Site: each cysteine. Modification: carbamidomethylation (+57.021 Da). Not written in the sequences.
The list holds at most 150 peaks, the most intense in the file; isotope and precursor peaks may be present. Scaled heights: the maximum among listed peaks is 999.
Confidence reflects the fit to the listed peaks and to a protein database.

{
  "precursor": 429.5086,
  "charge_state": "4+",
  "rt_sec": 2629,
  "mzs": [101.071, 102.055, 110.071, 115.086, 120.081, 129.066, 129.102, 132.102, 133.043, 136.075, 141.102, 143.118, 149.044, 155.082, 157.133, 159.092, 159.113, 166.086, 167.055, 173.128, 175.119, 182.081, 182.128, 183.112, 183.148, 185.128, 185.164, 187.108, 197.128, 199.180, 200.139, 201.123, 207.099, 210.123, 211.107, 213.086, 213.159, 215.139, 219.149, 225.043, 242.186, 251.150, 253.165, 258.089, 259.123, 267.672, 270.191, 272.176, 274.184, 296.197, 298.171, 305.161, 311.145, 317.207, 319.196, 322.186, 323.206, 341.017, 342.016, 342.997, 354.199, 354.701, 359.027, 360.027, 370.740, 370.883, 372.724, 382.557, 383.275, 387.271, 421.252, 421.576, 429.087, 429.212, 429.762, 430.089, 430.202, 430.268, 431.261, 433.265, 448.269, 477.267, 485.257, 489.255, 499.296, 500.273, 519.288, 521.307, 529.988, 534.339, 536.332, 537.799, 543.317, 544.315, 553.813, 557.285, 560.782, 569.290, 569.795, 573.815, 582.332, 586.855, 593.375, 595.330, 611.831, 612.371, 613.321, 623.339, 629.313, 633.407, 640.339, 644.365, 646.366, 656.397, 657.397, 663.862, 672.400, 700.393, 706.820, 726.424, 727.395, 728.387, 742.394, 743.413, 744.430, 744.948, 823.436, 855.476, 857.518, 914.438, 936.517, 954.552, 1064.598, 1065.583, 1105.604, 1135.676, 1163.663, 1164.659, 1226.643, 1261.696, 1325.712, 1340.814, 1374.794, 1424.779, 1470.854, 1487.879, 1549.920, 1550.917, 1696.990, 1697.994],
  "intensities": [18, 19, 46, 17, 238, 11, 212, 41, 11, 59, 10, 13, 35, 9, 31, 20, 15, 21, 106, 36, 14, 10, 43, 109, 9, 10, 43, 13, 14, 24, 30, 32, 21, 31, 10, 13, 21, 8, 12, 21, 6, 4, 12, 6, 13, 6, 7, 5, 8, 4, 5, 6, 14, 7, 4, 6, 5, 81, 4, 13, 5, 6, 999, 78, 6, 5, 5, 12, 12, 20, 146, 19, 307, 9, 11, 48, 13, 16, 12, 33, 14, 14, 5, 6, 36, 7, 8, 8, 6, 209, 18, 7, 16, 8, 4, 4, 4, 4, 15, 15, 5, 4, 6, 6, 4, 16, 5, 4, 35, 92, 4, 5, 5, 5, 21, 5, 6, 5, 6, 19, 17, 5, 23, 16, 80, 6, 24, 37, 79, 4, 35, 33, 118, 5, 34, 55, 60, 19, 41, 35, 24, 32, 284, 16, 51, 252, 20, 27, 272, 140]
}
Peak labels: y1 +F 166.086 | y2 +R 322.186 | y3 +V 421.252 | y4 +I 534.339 | y4++ 267.672 | y5 +V 633.407 | y5++ 317.207 | y9 1105.604 | y10 +R 1261.696 | y11 +I 1374.794 | y12 +L 1487.879 | y12++ 744.430 | y12++++ 372.724 | b13 1549.920 | y2-NH3 305.161 | y12-NH3 1470.854 | b2-H2O 210.123 | b2-NH3 211.107 | b3-H2O 323.206 | b5-NH3 593.375 | b8-H2O 936.517 | b9-H2O 1064.598 | b9-NH3 1065.583 | b10-H2O 1163.663 | b10-H2O++ 582.332 | a1 101.071 | a2 200.139 | internal LIR 383.275 | imm F 120.081 | imm C(cam) 133.043 | b10-H2O M+1 1164.659 | b13 M+1 1550.917
Best hit: QVLIRPCSKVIVRF (high)
Formula: C78H135N23O18S | Calculated mass: 1714.0076 Da | Share of listed intensity explained: 32% | Bond coverage: 9 of 13 | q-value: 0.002 | Organism: Mus musculus | Observed mass: 1714.005 Da | Order not shown by the fragments: Q1-V2, P6-K9

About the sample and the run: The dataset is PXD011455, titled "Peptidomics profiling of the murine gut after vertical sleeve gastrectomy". Organism: Mus musculus. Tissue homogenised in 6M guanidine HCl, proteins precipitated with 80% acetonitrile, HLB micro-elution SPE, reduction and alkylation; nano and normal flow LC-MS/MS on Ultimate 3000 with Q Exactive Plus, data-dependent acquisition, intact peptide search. Conditions of this sample: extract: 80% acetonitrile supernatant, HLB solid phase extraction, reduced and alkylated peptides. Protease digestion: not performed.